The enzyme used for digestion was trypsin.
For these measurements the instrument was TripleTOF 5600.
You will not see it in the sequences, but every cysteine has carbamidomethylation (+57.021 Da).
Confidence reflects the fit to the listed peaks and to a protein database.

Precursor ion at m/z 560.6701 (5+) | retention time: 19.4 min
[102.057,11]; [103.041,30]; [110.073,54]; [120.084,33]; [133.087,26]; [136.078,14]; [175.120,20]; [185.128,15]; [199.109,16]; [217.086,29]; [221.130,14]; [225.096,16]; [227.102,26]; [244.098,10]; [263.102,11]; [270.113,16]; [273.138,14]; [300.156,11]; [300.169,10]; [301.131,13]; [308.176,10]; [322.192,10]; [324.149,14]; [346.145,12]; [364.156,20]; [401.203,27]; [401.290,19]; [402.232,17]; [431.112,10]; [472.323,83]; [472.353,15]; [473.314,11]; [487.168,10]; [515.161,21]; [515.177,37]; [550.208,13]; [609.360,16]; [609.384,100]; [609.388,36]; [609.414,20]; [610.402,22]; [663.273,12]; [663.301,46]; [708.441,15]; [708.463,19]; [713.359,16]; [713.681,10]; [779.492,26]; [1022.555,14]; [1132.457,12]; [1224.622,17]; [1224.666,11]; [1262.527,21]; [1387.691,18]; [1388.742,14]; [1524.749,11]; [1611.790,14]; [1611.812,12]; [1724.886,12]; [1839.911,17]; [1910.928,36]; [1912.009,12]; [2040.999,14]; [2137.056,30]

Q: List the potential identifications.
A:
#1 IADTFDPEADLSHYSDGGEAVHALIR | near certain, 99%

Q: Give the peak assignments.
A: 175.120 (y1+), 401.290 (y3+), 472.323 (y4+), 609.384 (y5+), 708.441 (y6+), 779.492 (y7+), 1022.555 (y10+), 1224.622 (y12+), 1387.691 (y13+), 1524.749 (y14+), 1611.790 (y15+), 1724.886 (y16+), 1839.911 (y17+), 1910.928 (y18+), 2137.056 (y20+), 185.128 (b2+), 300.156 (b3+), 401.203 (b4+), 663.301 (b6+), 199.109 (internal-PE-CO), 227.102 (internal-PE), 263.102 (internal-FD), 301.131 (internal-HY), 110.073 (imm. H), 120.084 (imm. F), 136.078 (imm. Y)

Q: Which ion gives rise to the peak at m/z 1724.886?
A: Peak m/z 1724.886 -> y16+: the last 16 residues (LSHYSDGGEAVHALIR), charge 1+.

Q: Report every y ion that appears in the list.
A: y1, y3, y4, y5, y6, y7, y10, y12, y13, y14, y15, y16, y17, y18 and y20.

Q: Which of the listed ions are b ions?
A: b2, b3, b4 and b6.

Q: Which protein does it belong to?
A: Hemocyanin (C7M84_018725, A0A3R7P7W3), residues 47 to 72.